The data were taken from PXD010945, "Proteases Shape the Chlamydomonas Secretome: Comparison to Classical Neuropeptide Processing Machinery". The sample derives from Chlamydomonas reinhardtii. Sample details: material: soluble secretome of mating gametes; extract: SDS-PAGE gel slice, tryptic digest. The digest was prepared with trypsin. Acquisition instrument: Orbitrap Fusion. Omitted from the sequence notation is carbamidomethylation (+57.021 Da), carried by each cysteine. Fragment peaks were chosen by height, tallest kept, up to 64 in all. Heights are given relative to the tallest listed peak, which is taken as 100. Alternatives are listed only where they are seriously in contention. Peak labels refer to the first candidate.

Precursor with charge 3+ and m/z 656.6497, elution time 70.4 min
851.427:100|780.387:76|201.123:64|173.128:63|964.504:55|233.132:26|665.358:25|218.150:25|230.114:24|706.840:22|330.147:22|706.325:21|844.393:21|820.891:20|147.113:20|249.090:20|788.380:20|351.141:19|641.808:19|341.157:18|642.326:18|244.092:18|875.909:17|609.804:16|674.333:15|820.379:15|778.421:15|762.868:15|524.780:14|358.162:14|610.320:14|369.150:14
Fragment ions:
ion	m/z
y1	147.113
y2	218.150
y6	778.421
y10++	641.808
y11++	706.325
y12++	762.868
y13++	820.379
b2	201.123
b14++	875.909
y10-CH4SO++	609.804
y11-CH4SO++	674.333
y13-CH4SO++	788.380
a2	173.128
internal DIE	358.162
Peptide call: VTQDIEIEM(+15.99)DRFEQAK
Confidence in the match: 0.99
Chemical formula: C83H134N22O31S
Calculated mass: 1966.9306 Da
Mass error: -1.7 ppm
Share of listed intensity explained: 39%
Cleavages seen: 8 of 15
Stretches of unproven order: V1-T2, I7-D10, R11-Q14